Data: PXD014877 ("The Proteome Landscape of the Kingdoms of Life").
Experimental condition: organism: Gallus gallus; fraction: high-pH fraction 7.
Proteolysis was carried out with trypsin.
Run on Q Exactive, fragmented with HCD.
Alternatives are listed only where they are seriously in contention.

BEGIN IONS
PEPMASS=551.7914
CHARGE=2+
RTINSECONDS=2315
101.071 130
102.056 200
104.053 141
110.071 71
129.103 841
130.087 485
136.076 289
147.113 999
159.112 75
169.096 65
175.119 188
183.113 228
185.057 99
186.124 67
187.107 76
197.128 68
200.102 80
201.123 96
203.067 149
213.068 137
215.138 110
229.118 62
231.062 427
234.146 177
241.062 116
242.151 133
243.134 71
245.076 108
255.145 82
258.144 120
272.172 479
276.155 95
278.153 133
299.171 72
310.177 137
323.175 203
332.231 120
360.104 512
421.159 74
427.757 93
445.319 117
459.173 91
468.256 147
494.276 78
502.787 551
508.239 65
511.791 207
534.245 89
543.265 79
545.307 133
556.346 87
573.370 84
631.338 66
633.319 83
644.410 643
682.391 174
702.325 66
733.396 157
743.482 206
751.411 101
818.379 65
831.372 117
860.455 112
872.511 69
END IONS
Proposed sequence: DDEVAQLK(cam)K
Estimated confidence: highly likely, 90%
Chemical formula: C46H79N13O18
Calculated mass: 1101.5666 Da
Precursor error: +1.5 ppm
Cleavages seen: 8 of 8
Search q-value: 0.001
Precursor neutral mass: 1101.568 Da
Order not shown by the fragments: none
Peak labels: {"101.071": "imm(Q)", "102.056": "imm(E)", "129.103": "y1-H2O", "130.087": "y1-NH3", "147.113": "y1", "203.067": "a2", "231.062": "b2", "299.171": "int. VAQ", "332.231": "y2", "360.104": "b3", "427.757": "y7-H2O++", "445.319": "y3", "459.173": "b4", "494.276": "y8++", "556.346": "y4-NH3", "573.370": "y4", "644.410": "y5", "743.482": "y6", "872.511": "y7"}